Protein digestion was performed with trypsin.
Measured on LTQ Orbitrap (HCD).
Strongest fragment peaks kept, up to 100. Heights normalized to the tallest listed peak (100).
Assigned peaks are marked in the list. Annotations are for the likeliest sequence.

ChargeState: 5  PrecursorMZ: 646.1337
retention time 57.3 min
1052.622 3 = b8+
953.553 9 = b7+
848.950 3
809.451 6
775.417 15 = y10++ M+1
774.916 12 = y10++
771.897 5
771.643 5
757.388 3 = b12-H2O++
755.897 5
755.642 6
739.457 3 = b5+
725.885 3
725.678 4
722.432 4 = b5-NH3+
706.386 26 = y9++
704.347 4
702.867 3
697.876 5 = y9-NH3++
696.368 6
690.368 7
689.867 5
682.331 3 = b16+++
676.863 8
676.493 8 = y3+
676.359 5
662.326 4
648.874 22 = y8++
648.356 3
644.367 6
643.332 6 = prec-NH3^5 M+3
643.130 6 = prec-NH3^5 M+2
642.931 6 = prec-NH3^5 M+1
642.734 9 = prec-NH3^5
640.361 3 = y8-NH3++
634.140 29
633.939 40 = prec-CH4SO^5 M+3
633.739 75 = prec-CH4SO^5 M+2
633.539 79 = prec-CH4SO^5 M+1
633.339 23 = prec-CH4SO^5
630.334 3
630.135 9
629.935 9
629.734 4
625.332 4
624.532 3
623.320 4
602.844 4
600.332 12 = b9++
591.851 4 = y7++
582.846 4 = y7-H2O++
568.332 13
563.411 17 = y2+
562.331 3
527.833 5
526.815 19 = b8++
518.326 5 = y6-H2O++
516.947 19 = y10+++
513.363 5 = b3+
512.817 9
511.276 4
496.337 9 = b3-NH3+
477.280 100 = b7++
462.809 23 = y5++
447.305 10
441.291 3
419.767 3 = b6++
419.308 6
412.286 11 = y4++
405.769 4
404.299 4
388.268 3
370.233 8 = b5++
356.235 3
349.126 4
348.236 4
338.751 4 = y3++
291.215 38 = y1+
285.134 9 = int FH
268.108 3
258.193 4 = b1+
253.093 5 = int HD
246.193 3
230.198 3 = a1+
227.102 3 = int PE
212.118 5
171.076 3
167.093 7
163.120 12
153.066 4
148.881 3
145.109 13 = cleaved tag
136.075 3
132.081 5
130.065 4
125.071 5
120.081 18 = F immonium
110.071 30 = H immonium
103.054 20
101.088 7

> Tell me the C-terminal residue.
K (lysine).

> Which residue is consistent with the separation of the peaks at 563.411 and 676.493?
The spacing comes out at 113.082. That corresponds to leucine or isoleucine (L/I), residue mass 113.084.

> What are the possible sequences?
[iTRAQ4plex]-LVRPEVDVM[Oxidation]C[Carbamidomethyl]TAFHDNEETFLK[iTRAQ4plex]K[iTRAQ4plex] (confidence 99%)